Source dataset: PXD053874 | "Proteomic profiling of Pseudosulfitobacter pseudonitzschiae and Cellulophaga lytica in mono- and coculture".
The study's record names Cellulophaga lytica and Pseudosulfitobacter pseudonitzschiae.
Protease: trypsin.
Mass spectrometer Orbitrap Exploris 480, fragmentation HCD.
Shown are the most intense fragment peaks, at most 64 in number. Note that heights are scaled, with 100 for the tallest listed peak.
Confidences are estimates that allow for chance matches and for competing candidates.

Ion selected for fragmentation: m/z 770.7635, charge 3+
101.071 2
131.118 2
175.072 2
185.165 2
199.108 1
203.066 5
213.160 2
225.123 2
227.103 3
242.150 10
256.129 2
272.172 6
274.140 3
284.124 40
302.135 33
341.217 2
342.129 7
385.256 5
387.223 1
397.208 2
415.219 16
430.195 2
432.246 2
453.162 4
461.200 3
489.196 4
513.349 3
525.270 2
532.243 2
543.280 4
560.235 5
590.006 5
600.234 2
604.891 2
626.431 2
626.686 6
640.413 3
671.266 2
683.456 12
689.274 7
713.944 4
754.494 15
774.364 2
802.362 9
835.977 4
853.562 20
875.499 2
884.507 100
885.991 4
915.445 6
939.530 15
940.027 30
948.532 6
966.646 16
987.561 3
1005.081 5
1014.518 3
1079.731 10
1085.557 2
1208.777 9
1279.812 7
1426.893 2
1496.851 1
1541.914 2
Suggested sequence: DSVLQPEDFAELIVAGLKLPR - high, 99%
Molecular formula: C105H172N26O32
Precursor mass error: +2.4 ppm
Intensity explained: 87%
Bonds covered: 18 of 20
Source protein: 3-oxoacyl-(Acyl-carrier-protein) reductase (Celly_1438, F0RID4)
Location: 205-225
Organism: Cellulophaga lytica
Observed mass: 2309.269 Da
Residues the ladder does not order: D1-S2, P20-R21
Matched peaks: {"101.07": "imm Q", "175.07": "a2", "185.17": "internal-VL-CO", "199.11": "internal-PE-CO", "203.07": "b2", "213.16": "internal-VL", "227.10": "internal-PE", "242.15": "internal-LQ", "272.17": "y2", "274.14": "a3", "284.12": "b3-H2O", "302.14": "b3", "341.22": "internal-VLQ", "342.13": "internal-PED", "385.26": "y3", "387.22": "a4", "397.21": "b4-H2O", "415.22": "b4", "489.20": "internal-PEDF", "513.35": "y4", "525.27": "b5-H2O", "543.28": "b5", "560.24": "internal-PEDFA", "604.89": "y11 2+", "626.43": "y5", "640.41": "y12 2+", "683.46": "y6", "689.27": "internal-PEDFAE", "713.94": "y13 2+", "754.49": "y7", "835.98": "y15 2+", "853.56": "y8", "875.50": "y16-H2O 2+", "884.51": "y16 2+", "939.53": "y17-H2O 2+", "940.03": "y17-NH3 2+", "948.53": "y17 2+", "966.65": "y9", "1005.08": "y18 2+", "1079.73": "y10", "1208.78": "y11", "1279.81": "y12", "1541.91": "y14"}